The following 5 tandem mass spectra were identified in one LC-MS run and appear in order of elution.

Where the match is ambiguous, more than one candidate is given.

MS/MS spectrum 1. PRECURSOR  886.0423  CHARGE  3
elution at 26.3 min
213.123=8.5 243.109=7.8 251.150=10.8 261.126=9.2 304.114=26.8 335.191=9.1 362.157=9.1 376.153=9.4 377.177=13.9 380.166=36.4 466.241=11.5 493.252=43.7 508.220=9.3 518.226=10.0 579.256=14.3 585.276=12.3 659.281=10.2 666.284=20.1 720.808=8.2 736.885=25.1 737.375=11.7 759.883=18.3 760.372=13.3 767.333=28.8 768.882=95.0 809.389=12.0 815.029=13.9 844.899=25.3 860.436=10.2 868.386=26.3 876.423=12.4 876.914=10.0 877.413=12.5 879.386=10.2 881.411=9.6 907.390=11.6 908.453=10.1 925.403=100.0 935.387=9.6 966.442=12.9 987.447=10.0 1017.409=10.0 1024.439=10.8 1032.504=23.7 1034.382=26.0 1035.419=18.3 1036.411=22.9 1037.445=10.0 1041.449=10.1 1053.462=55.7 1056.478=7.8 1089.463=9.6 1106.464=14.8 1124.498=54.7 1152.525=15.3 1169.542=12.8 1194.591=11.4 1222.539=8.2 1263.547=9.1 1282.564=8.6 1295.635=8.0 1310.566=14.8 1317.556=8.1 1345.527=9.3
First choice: NQHIPQYC[+57.0215]GSC[+57.0215]WAQGTTSAMSDR via the M+1 peak
Confidence: very high
Peak annotations:
213.123=8.5[n/a] 243.109=7.8[b2] 251.150=10.8[internal HI] 261.126=9.2[n/a] 304.114=26.8[n/a] 335.191=9.1[n/a] 362.157=9.1[b3-H2O] 376.153=9.4[n/a] 377.177=13.9[y3] 380.166=36.4[b3] 466.241=11.5[n/a] 493.252=43.7[b4] 508.220=9.3[y4] 518.226=10.0[y10-H2O²⁺] 579.256=14.3[y5] 585.276=12.3[n/a] 659.281=10.2[n/a] 666.284=20.1[y6] 720.808=8.2[n/a] 736.885=25.1[n/a] 737.375=11.7[n/a] 759.883=18.3[n/a] 760.372=13.3[n/a] 767.333=28.8[y7] 768.882=95.0[n/a] 809.389=12.0[n/a] 815.029=13.9[n/a] 844.899=25.3[n/a] 860.436=10.2[n/a] 868.386=26.3[y8] 876.423=12.4[n/a] 876.914=10.0[n/a] 877.413=12.5[n/a] 879.386=10.2[n/a] 881.411=9.6[b7] 907.390=11.6[y9-H2O] 908.453=10.1[n/a] 925.403=100.0[y9] 935.387=9.6[n/a] 966.442=12.9[n/a] 987.447=10.0[n/a] 1017.409=10.0[n/a] 1024.439=10.8[b8-NH3] 1032.504=23.7[n/a] 1034.382=26.0[n/a] 1035.419=18.3[n/a] 1036.411=22.9[n/a] 1037.445=10.0[n/a] 1041.449=10.1[b8] 1053.462=55.7[y10] 1056.478=7.8[n/a] 1089.463=9.6[n/a] 1106.464=14.8[n/a] 1124.498=54.7[y11] 1152.525=15.3[n/a] 1169.542=12.8[n/a] 1194.591=11.4[n/a] 1222.539=8.2[n/a] 1263.547=9.1[n/a] 1282.564=8.6[n/a] 1295.635=8.0[n/a] 1310.566=14.8[y12] 1317.556=8.1[n/a] 1345.527=9.3[b11]

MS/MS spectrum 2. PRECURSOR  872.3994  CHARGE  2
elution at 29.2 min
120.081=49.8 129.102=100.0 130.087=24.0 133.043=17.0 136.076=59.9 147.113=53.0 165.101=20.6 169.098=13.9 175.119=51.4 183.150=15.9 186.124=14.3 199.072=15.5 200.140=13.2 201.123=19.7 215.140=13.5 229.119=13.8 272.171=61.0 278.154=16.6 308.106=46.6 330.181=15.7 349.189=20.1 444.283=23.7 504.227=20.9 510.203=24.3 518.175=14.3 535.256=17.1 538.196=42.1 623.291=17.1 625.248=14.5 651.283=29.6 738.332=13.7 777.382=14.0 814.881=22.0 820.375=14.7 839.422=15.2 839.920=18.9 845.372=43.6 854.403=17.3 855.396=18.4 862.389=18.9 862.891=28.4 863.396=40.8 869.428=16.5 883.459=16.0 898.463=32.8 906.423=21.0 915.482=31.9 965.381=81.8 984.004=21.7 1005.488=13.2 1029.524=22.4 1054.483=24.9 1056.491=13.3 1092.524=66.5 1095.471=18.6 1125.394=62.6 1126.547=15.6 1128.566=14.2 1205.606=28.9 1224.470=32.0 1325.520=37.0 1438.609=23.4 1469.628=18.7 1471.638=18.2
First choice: NNDGHISVEELGEAMK via the M+1 peak
Confidence: very high
Peak annotations:
120.081=49.8[n/a] 129.102=100.0[y1-H2O] 130.087=24.0[y1-NH3] 133.043=17.0[n/a] 136.076=59.9[n/a] 147.113=53.0[y1] 165.101=20.6[n/a] 169.098=13.9[n/a] 175.119=51.4[n/a] 183.150=15.9[n/a] 186.124=14.3[n/a] 199.072=15.5[n/a] 200.140=13.2[n/a] 201.123=19.7[n/a] 215.140=13.5[n/a] 229.119=13.8[n/a] 272.171=61.0[n/a] 278.154=16.6[y2] 308.106=46.6[n/a] 330.181=15.7[n/a] 349.189=20.1[y3] 444.283=23.7[n/a] 504.227=20.9[n/a] 510.203=24.3[a5] 518.175=14.3[n/a] 535.256=17.1[y5] 538.196=42.1[b5] 623.291=17.1[a6] 625.248=14.5[n/a] 651.283=29.6[b6] 738.332=13.7[n/a] 777.382=14.0[y7] 814.881=22.0[y15²⁺] 820.375=14.7[n/a] 839.422=15.2[n/a] 839.920=18.9[n/a] 845.372=43.6[n/a] 854.403=17.3[n/a] 855.396=18.4[n/a] 862.389=18.9[n/a] 862.891=28.4[p-H2O²⁺] 863.396=40.8[p-NH3²⁺] 869.428=16.5[n/a] 883.459=16.0[n/a] 898.463=32.8[n/a] 906.423=21.0[y8] 915.482=31.9[n/a] 965.381=81.8[n/a] 984.004=21.7[n/a] 1005.488=13.2[y9] 1029.524=22.4[n/a] 1054.483=24.9[n/a] 1056.491=13.3[n/a] 1092.524=66.5[y10] 1095.471=18.6[b10] 1125.394=62.6[n/a] 1126.547=15.6[n/a] 1128.566=14.2[n/a] 1205.606=28.9[y11] 1224.470=32.0[n/a] 1325.520=37.0[n/a] 1438.609=23.4[n/a] 1469.628=18.7[n/a] 1471.638=18.2[n/a]

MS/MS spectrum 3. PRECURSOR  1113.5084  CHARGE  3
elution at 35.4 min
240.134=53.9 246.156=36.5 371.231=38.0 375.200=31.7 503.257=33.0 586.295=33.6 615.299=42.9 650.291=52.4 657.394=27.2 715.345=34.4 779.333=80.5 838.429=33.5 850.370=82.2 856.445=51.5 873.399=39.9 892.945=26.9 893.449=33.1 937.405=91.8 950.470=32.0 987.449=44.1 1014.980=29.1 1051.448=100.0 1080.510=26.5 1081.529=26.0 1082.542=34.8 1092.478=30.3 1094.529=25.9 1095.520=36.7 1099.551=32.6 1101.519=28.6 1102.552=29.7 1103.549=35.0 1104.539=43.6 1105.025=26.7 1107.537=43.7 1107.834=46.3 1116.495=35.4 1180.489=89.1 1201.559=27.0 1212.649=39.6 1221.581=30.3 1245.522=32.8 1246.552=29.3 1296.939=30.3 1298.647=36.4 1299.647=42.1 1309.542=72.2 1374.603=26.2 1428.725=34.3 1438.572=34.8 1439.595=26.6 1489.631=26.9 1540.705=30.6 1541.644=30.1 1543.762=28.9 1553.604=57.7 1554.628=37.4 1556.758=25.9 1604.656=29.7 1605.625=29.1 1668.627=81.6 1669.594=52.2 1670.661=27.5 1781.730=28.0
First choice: EKLEDQIKDLSEQLDDEEENSAEM[+15.9949]QEAR via the M+1 peak
Confidence: very high
Peak annotations:
240.134=53.9[b2-H2O] 246.156=36.5[y2] 371.231=38.0[b3] 375.200=31.7[y3] 503.257=33.0[y4] 586.295=33.6[y5-CH4SO] 615.299=42.9[b5] 650.291=52.4[y5] 657.394=27.2[n/a] 715.345=34.4[n/a] 779.333=80.5[y6] 838.429=33.5[b7-H2O] 850.370=82.2[y7] 856.445=51.5[b7] 873.399=39.9[n/a] 892.945=26.9[b15²⁺] 893.449=33.1[b15²⁺ isotope] 937.405=91.8[y8] 950.470=32.0[b16²⁺] 987.449=44.1[y9-CH4SO] 1014.980=29.1[b17²⁺] 1051.448=100.0[y9] 1080.510=26.5[n/a] 1081.529=26.0[n/a] 1082.542=34.8[b9-NH3] 1092.478=30.3[n/a] 1094.529=25.9[n/a] 1095.520=36.7[n/a] 1099.551=32.6[b9] 1101.519=28.6[n/a] 1102.552=29.7[n/a] 1103.549=35.0[n/a] 1104.539=43.6[n/a] 1105.025=26.7[n/a] 1107.537=43.7[n/a] 1107.834=46.3[n/a] 1116.495=35.4[y10-CH4SO] 1180.489=89.1[y10] 1201.559=27.0[n/a] 1212.649=39.6[b10] 1221.581=30.3[n/a] 1245.522=32.8[n/a] 1246.552=29.3[n/a] 1296.939=30.3[n/a] 1298.647=36.4[n/a] 1299.647=42.1[n/a] 1309.542=72.2[y11] 1374.603=26.2[n/a] 1428.725=34.3[b12] 1438.572=34.8[y12] 1439.595=26.6[n/a] 1489.631=26.9[n/a] 1540.705=30.6[y26²⁺] 1541.644=30.1[n/a] 1543.762=28.9[n/a] 1553.604=57.7[y13] 1554.628=37.4[n/a] 1556.758=25.9[b13] 1604.656=29.7[n/a] 1605.625=29.1[n/a] 1668.627=81.6[y14] 1669.594=52.2[n/a] 1670.661=27.5[n/a] 1781.730=28.0[y15]

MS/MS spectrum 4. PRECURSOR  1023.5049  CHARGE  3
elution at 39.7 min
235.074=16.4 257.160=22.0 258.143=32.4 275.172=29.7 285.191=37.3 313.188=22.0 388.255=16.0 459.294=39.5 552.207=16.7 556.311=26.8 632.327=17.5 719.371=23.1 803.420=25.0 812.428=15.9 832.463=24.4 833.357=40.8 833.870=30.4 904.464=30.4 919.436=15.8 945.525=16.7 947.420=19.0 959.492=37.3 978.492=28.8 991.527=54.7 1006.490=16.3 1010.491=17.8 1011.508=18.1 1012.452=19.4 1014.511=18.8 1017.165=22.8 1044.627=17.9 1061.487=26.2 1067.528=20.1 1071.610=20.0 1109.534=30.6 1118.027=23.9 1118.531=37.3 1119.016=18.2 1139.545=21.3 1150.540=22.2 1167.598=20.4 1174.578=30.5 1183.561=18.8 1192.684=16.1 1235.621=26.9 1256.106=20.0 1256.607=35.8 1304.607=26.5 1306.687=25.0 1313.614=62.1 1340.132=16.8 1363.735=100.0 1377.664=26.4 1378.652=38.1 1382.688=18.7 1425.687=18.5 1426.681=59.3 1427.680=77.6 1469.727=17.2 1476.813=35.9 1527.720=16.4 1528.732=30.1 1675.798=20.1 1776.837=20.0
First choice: AAGLKDYLLVELDERDDGDEFQDALQK via the M+2 peak
Confidence: very high
Peak annotations:
235.074=16.4[n/a] 257.160=22.0[y2-H2O] 258.143=32.4[y2-NH3] 275.172=29.7[y2] 285.191=37.3[a4] 313.188=22.0[b4] 388.255=16.0[y3] 459.294=39.5[y4] 552.207=16.7[n/a] 556.311=26.8[b6] 632.327=17.5[n/a] 719.371=23.1[b7] 803.420=25.0[n/a] 812.428=15.9[n/a] 832.463=24.4[b8] 833.357=40.8[n/a] 833.870=30.4[n/a] 904.464=30.4[n/a] 919.436=15.8[n/a] 945.525=16.7[n/a] 947.420=19.0[y16²⁺] 959.492=37.3[n/a] 978.492=28.8[y8] 991.527=54.7[n/a] 1006.490=16.3[n/a] 1010.491=17.8[n/a] 1011.508=18.1[n/a] 1012.452=19.4[n/a] 1014.511=18.8[n/a] 1017.165=22.8[p-NH3³⁺] 1044.627=17.9[n/a] 1061.487=26.2[y18²⁺] 1067.528=20.1[n/a] 1071.610=20.0[n/a] 1109.534=30.6[b20²⁺] 1118.027=23.9[y19²⁺] 1118.531=37.3[y19²⁺ isotope] 1119.016=18.2[n/a] 1139.545=21.3[n/a] 1150.540=22.2[y10] 1167.598=20.4[n/a] 1174.578=30.5[y20²⁺] 1183.561=18.8[n/a] 1192.684=16.1[n/a] 1235.621=26.9[n/a] 1256.106=20.0[y21²⁺] 1256.607=35.8[y21²⁺ isotope] 1304.607=26.5[b23²⁺] 1306.687=25.0[n/a] 1313.614=62.1[y22²⁺] 1340.132=16.8[b24²⁺] 1363.735=100.0[n/a] 1377.664=26.4[y23²⁺] 1378.652=38.1[n/a] 1382.688=18.7[n/a] 1425.687=18.5[y24-NH3²⁺] 1426.681=59.3[n/a] 1427.680=77.6[n/a] 1469.727=17.2[n/a] 1476.813=35.9[n/a] 1527.720=16.4[n/a] 1528.732=30.1[n/a] 1675.798=20.1[n/a] 1776.837=20.0[n/a]

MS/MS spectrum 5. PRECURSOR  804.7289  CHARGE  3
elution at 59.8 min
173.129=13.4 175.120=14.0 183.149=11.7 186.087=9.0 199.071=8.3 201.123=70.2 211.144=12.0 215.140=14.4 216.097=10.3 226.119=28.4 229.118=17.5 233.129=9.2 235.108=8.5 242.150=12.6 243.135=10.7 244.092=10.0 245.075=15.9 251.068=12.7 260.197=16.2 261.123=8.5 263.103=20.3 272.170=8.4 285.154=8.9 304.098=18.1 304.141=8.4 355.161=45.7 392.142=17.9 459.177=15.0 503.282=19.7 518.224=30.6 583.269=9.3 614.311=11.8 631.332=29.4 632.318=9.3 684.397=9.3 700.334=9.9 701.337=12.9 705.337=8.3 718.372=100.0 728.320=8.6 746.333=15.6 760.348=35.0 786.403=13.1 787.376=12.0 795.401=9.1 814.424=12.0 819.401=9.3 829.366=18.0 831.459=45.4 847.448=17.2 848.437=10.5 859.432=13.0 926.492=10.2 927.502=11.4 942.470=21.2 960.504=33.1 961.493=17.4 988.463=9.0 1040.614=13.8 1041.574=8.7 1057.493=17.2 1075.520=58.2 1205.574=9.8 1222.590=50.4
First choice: DLPQEYLESIFDEISQNEIK via the M+2 peak
Confidence: very high
Peak annotations:
173.129=13.4[n/a] 175.120=14.0[n/a] 183.149=11.7[internal LP-CO] 186.087=9.0[n/a] 199.071=8.3[n/a] 201.123=70.2[a2] 211.144=12.0[internal LP] 215.140=14.4[n/a] 216.097=10.3[internal SQ] 226.119=28.4[internal PQ] 229.118=17.5[b2] 233.129=9.2[n/a] 235.108=8.5[internal FD-CO] 242.150=12.6[n/a] 243.135=10.7[y4-H2O²⁺] 244.092=10.0[internal NE] 245.075=15.9[internal DE] 251.068=12.7[n/a] 260.197=16.2[y2] 261.123=8.5[n/a] 263.103=20.3[internal FD] 272.170=8.4[n/a] 285.154=8.9[n/a] 304.098=18.1[n/a] 304.141=8.4[n/a] 355.161=45.7[internal PQE] 392.142=17.9[internal FDE] 459.177=15.0[n/a] 503.282=19.7[y4] 518.224=30.6[internal PQEY] 583.269=9.3[b5] 614.311=11.8[y5-NH3] 631.332=29.4[y5] 632.318=9.3[n/a] 684.397=9.3[n/a] 700.334=9.9[n/a] 701.337=12.9[y6-NH3] 705.337=8.3[n/a] 718.372=100.0[y6] 728.320=8.6[b6-H2O] 746.333=15.6[b6] 760.348=35.0[internal PQEYLE] 786.403=13.1[n/a] 787.376=12.0[n/a] 795.401=9.1[n/a] 814.424=12.0[y7-NH3] 819.401=9.3[n/a] 829.366=18.0[n/a] 831.459=45.4[y7] 847.448=17.2[n/a] 848.437=10.5[n/a] 859.432=13.0[b7] 926.492=10.2[n/a] 927.502=11.4[n/a] 942.470=21.2[n/a] 960.504=33.1[y8] 961.493=17.4[n/a] 988.463=9.0[b8] 1040.614=13.8[n/a] 1041.574=8.7[n/a] 1057.493=17.2[b9-H2O] 1075.520=58.2[y9] 1205.574=9.8[y10-NH3] 1222.590=50.4[y10]

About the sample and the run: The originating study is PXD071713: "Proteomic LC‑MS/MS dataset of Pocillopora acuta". The sample was prepared from Pocillopora acuta. Sample conditions: material: whole larvae (pool of 10); time: stage 4 settler. Cleaved with trypsin. Measured on Q Exactive HF (HCD).